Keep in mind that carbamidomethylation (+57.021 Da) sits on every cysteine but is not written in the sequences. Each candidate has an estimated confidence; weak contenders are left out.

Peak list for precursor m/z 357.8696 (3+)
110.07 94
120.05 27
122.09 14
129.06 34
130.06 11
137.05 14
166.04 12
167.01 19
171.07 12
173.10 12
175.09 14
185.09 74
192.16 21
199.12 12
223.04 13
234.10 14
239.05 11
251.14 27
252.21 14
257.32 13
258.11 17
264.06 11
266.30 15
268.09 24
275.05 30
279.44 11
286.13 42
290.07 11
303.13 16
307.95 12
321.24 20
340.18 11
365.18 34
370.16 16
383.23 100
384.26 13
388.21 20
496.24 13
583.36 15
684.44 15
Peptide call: LHHTSLPTR[Label:13C(6)15N(4)] [99%]
Modifications: a heavy SILAC label on R9
Calculated monoisotopic mass: 1070.5860 Da
Mass error: +0.9 ppm
Bond coverage: 7 of 8
Organism: Homo sapiens
Residues whose order the peaks leave open: L1-H2
Peak labels: 185.09 -> y1 | 286.13 -> y2 | 383.23 -> y3 | 192.16 -> y3++ | 496.24 -> y4 | 583.36 -> y5 | 684.44 -> y6 | 251.14 -> b2 | 388.21 -> b3 | 365.18 -> y3-H2O | 370.16 -> b3-H2O | 110.07 -> imm H | 384.26 -> y3 M+1

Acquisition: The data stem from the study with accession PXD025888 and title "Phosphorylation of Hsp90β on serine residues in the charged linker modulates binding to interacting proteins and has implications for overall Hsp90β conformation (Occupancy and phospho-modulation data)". Sample origin: Homo sapiens. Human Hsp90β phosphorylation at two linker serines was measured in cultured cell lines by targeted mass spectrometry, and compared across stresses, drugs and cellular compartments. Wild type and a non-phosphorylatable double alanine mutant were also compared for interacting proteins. Analysis was carried out on Orbitrap Fusion. The fragment scans are low resolution (about ±0.5 m/z).